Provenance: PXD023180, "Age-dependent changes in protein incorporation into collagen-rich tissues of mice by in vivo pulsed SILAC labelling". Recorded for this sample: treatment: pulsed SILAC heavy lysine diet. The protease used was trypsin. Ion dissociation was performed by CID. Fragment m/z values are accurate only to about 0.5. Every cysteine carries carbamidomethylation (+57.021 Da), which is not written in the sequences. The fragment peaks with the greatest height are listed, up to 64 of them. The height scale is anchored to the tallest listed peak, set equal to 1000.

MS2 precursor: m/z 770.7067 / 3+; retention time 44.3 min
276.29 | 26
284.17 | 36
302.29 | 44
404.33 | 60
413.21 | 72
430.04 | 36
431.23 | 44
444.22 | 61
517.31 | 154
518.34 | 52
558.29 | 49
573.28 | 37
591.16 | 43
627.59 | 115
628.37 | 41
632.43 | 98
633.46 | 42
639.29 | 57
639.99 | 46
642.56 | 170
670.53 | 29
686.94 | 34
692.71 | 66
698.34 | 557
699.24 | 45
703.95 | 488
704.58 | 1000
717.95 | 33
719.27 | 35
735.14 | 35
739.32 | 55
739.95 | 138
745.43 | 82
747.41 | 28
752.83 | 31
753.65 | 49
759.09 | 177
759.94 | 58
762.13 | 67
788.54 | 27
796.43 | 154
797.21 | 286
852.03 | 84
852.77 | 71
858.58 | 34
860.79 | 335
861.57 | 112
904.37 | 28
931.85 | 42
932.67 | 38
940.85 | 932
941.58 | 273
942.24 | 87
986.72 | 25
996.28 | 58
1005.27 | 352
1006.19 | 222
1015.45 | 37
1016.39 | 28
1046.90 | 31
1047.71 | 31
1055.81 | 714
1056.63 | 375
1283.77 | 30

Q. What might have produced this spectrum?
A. AETECQNAEYQQLLDIKTR (very high, 99%)

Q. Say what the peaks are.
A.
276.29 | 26 y2
284.17 | 36 b3-18
302.29 | 44 b3
404.33 | 60 y3
413.21 | 72 b4-18
430.04 | 36 ?
431.23 | 44 b4
444.22 | 61 ?
517.31 | 154 y4 or b9(2+)
518.34 | 52 ?
558.29 | 49 ?
573.28 | 37 ?
591.16 | 43 b5
627.59 | 115 y15(3+)
628.37 | 41 ?
632.43 | 98 y5
633.46 | 42 y5 M+1
639.29 | 57 y10(2+)
639.99 | 46 ?
642.56 | 170 ?
670.53 | 29 ?
686.94 | 34 ?
692.71 | 66 ?
698.34 | 557 ?
699.24 | 45 ?
703.95 | 488 y11(2+)
704.58 | 1000 ?
717.95 | 33 ?
719.27 | 35 b6
735.14 | 35 ?
739.32 | 55 y12(2+)
739.95 | 138 ?
745.43 | 82 y6
747.41 | 28 ?
752.83 | 31 ?
753.65 | 49 ?
759.09 | 177 ?
759.94 | 58 ?
762.13 | 67 ?
788.54 | 27 ?
796.43 | 154 y13(2+)
797.21 | 286 ?
852.03 | 84 ?
852.77 | 71 ?
858.58 | 34 y7
860.79 | 335 y14(2+)
861.57 | 112 ?
904.37 | 28 b8
931.85 | 42 ?
932.67 | 38 ?
940.85 | 932 y15(2+)
941.58 | 273 ?
942.24 | 87 ?
986.72 | 25 y8
996.28 | 58 ?
1005.27 | 352 y16(2+)
1006.19 | 222 ?
1015.45 | 37 ?
1016.39 | 28 ?
1046.90 | 31 ?
1047.71 | 31 ?
1055.81 | 714 y17(2+)
1056.63 | 375 ?
1283.77 | 30 ?

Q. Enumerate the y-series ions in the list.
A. y2, y3, y5, y6, y7, y8, y10, y11, y12, y13, y14, y15, y16 and y17.